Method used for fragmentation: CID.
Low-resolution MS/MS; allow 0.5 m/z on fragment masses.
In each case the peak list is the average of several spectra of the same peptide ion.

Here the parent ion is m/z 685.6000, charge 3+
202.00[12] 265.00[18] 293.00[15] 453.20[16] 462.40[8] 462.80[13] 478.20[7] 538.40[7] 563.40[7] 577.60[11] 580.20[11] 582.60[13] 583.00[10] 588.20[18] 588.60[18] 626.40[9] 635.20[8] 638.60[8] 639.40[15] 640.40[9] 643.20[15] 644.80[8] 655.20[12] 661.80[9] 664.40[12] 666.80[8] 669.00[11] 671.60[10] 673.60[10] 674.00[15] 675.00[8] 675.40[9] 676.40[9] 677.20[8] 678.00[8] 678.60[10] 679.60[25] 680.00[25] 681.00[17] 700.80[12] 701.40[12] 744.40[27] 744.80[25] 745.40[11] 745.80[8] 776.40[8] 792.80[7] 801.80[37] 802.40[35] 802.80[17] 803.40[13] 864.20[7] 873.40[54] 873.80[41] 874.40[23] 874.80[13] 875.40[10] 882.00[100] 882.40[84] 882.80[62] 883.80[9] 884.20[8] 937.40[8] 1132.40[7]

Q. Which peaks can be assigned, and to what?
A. b2 293.00, b3 453.20, y7^2 462.40, y4 538.40, y9^2 563.40, y14^3 588.60, y5 639.40, y10^2 643.20, b5 655.20, prec-H2O^3 680.00, y11^2 700.80, y12^2 744.40, y6 776.40, y13-H2O^2 792.80, y13^2 801.80, y14^2 882.00, y15-H2O^2 937.40, b9 1132.40

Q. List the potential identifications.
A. YEC[Carbamidomethyl]DSDC[Carbamidomethyl]SDFHTYLSR
Match probability: 99%

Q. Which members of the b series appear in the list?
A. b2, b3, b5 and b9.

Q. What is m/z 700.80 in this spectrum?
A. Ion y11^2 is the peak at m/z 700.80: the last 11 residues (DCSDFHTYLSR), charge 2+.